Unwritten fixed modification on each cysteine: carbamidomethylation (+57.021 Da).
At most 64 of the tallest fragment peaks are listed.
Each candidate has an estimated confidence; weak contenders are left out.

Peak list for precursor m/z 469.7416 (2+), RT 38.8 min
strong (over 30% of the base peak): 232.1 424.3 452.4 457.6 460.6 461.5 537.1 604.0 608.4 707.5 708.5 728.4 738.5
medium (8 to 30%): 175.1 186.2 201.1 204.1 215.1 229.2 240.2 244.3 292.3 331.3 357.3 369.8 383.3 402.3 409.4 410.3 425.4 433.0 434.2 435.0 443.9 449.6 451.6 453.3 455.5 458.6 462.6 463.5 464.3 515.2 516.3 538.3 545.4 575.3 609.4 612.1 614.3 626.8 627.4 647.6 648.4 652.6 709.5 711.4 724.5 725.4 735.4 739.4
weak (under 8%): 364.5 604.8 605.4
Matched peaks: 424.3 -> y4, 537.1 -> y5 +I, 608.4 -> y6 +A, 707.5 -> y7 +V, 232.1 -> b2 +AC, 331.3 -> b3 +V, 402.3 -> b4 +A, 735.4 -> b7 +IGY, 186.2 -> y2-H2O, 204.1 -> y2 or a2, 460.6 -> precursor-H2O(2+), 538.3 -> y5 13C, 609.4 -> y6 13C, 708.5 -> y7 13C
Best candidate: ACVAIGYGK
Conf.: secure, 99%
Alternatives: none
Formula: C41H67N11O12S | Matched intensity: 38% | Observed mass: 937.469 Da

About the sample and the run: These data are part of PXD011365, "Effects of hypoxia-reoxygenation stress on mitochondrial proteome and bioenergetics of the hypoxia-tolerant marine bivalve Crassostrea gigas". Taxonomy: Magallana gigas. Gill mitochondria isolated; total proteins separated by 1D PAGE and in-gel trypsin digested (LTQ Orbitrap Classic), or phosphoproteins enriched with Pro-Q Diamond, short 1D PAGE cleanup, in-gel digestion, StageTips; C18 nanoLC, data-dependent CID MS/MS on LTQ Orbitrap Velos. Proteins were digested with trypsin. The peptide ions were fragmented by CID. Fragment tolerance: 0.5 m/z.